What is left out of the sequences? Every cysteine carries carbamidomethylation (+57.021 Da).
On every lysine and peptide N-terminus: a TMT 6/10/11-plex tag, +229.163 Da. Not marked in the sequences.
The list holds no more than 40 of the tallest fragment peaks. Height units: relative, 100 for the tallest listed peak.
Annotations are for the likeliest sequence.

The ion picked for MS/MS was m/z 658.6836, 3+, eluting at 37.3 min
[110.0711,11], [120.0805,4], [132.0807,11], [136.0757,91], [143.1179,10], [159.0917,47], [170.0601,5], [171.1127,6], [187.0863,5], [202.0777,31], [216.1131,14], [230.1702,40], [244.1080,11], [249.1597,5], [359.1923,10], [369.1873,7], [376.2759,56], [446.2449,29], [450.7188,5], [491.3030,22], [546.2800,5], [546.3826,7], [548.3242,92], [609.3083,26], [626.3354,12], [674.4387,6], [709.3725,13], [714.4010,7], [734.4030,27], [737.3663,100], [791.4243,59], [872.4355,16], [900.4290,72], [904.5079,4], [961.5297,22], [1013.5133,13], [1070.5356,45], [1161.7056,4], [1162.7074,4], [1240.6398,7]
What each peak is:
- 737.3663: b4
- 548.3242: y3
- 136.0757: Imm-Y
- 900.4290: b5
- 791.4243: y5
- 376.2759: y1
- 159.0917: Imm-W
- 1070.5356: b7
- 230.1702: cleaved tag
- 446.2449: b2
- 734.4030: y4
- 609.3083: b3
- 491.3030: y2
- 961.5297: y7
- 872.4355: a5
- 216.1131: int GW-CO
- 709.3725: a4
- 1013.5133: b6
- 244.1080: int GW
- 359.1923: y4-NH3++
- 143.1179: int IG-CO
- 1240.6398: b9
- 171.1127: int IG
- 904.5079: y6
Match: TDYQYIGIGWGDK (0.99)
Elemental formula: C86[13C]8H138N18[15N]2O26
Monoisotopic mass: 1973.0300 Da
Intensity explained: 86%
Bonds covered: 11 of 12
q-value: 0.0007
Measured neutral mass: 1973.029 Da
Stretches of unproven order: T1-D2

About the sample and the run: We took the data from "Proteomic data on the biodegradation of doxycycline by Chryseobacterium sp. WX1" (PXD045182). Sample from Chryseobacterium sp. P567. Sample conditions: strain: WX1; material: cells; time: 24 h; medium: doxycycline degradation medium. Digestion: trypsin. The spectra come from Orbitrap Exploris 480, and fragmentation was by HCD.